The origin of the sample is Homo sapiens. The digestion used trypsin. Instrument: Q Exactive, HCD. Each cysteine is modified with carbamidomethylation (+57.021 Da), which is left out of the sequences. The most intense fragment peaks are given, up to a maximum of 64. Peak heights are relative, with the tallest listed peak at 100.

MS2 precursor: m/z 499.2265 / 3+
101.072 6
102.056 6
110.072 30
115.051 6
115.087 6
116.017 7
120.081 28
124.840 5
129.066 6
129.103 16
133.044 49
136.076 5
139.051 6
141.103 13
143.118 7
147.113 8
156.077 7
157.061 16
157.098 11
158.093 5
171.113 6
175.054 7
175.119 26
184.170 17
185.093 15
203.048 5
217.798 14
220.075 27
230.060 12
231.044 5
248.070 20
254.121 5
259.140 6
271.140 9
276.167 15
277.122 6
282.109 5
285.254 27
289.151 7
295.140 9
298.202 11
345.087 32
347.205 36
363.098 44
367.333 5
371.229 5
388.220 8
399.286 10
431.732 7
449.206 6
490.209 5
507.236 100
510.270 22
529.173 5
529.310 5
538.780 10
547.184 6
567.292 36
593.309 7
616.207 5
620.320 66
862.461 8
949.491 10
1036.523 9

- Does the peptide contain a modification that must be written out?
  Yes, the peptide carries a diglycine remnant of ubiquitin on K7.

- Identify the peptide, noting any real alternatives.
  CSDPSSK(gg)LCATR
Chance of being right: 99%

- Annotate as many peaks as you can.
  175.119 = y1 | 276.167 = y2 | 347.205 = y3 | 507.236 = y4 | 254.121 = y4²⁺ | 620.320 = y5 | 862.461 = y6 | 431.732 = y6²⁺ | 949.491 = y7 | 1036.523 = y8 | 567.292 = y9²⁺ | 248.070 = b2 | 363.098 = b3 | 547.184 = b5 | 158.093 = y1-NH3 | 259.140 = y2-NH3 | 490.209 = y4-NH3 | 230.060 = b2-H2O | 345.087 = b3-H2O | 529.173 = b5-H2O | 616.207 = b6-H2O | 133.044 = a1 | 220.075 = a2 | 157.098 = internal-PS-CO | 185.093 = internal-PS

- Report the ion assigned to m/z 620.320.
  At m/z 620.320 the ion is y5, which denotes the last 5 residues (LCATR), charge 1+.